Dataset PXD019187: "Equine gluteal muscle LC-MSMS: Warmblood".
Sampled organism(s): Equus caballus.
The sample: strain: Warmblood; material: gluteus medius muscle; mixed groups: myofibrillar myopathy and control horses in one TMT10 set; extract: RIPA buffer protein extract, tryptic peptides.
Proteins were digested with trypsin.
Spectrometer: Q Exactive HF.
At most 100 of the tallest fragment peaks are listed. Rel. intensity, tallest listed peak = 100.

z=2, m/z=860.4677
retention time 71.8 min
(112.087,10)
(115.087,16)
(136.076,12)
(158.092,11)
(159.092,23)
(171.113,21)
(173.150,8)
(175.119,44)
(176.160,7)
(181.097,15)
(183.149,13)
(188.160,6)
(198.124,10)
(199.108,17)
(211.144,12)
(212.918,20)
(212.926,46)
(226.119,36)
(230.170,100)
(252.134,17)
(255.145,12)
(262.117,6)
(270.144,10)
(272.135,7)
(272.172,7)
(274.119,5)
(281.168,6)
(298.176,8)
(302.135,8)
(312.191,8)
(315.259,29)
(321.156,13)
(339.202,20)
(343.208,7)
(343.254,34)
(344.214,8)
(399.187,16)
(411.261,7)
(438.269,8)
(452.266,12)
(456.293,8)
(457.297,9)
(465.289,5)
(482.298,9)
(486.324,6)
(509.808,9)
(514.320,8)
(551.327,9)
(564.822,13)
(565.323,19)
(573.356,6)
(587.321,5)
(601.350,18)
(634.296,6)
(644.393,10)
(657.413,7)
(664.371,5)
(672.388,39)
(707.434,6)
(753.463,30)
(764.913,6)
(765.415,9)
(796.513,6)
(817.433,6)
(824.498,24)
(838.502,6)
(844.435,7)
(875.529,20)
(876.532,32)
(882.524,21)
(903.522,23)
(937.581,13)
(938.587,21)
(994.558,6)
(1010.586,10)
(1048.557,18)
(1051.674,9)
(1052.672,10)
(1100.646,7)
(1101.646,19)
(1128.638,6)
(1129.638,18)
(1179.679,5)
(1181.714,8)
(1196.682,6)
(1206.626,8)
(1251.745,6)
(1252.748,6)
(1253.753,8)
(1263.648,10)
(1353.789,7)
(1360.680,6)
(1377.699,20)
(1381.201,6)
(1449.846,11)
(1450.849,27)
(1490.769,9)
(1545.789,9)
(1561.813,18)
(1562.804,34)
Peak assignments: y1 (175.119); y8 (1048.557); y10 (1206.626); y11 (1263.648); y12 (1377.699); b1 (343.254); b2 (457.297); b3 (514.320); b4 (601.350); b5 (672.388); b7 (882.524); b8 (1010.586); b10 (1196.682); y1-NH3 (158.092); y2-NH3 (321.156); a1 (315.259); a3 (486.324); a4 (573.356); a5 (644.393); internal PIQ (339.202); internal PIQV (438.269); Imm-R-NH3 (112.087); Imm-Y (136.076); Imm-W (159.092); intact tag (230.170)
Hits:
- [+229.1629]-LNGSAPIQVSWYR - 99%
Modifications: a TMT 6/10/11-plex tag on the N-terminus
Precursor mass error: -5.7 ppm
Explained intensity: 35%
Cleavages seen: 9 of 12
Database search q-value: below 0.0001
Organism: Equus caballus
Observed mass: 1718.921 Da
Residues the ladder does not order: P6-I7, V9-S10, W11-Y12